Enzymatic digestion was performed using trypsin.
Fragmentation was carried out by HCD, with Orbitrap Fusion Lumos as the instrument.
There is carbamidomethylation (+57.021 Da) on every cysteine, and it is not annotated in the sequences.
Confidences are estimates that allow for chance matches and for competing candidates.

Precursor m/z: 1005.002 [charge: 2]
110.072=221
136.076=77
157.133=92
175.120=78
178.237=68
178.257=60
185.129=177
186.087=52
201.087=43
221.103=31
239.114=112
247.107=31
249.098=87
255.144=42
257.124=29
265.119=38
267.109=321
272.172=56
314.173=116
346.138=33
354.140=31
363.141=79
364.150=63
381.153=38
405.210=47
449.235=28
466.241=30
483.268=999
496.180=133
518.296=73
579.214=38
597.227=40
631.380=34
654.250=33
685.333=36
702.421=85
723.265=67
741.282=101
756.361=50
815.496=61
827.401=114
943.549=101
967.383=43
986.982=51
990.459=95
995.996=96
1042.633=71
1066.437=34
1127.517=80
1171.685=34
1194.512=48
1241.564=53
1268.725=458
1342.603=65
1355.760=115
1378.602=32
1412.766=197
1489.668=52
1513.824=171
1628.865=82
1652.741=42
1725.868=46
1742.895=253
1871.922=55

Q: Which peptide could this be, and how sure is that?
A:
* HENDTGSPEVQIAILTER - 99%

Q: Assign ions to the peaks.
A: 175.120 y1 | 405.210 y3 | 518.296 y4 | 631.380 y5 | 702.421 y6 | 815.496 y7 | 943.549 y8 | 1042.633 y9 | 1171.685 y10 | 1268.725 y11 | 1355.760 y12 | 1412.766 y13 | 1513.824 y14 | 1628.865 y15 | 1742.895 y16 | 1871.922 y17 | 267.109 b2 | 381.153 b3 | 496.180 b4 | 597.227 b5 | 654.250 b6 | 741.282 b7 | 967.383 b9 | 1066.437 b10 | 1194.512 b11 | 1725.868 y16-NH3 | 249.098 b2-H2O | 363.141 b3-H2O | 579.214 b5-H2O | 723.265 b7-H2O | 239.114 a2 | 995.996 precursor-H2O++ | 110.072 Imm-H
Probably mixed in: LAEYAGGAANLNNTYFTNHYAASDPNPR, charge 3, m/z 1004.80; its peaks: 185.129 b2 | 272.172 y2 | 314.173 b3 | 483.268 y4 | 685.333 y6 | 756.361 y7 | 827.401 y8 | 1241.564 y11 | 1652.741 y14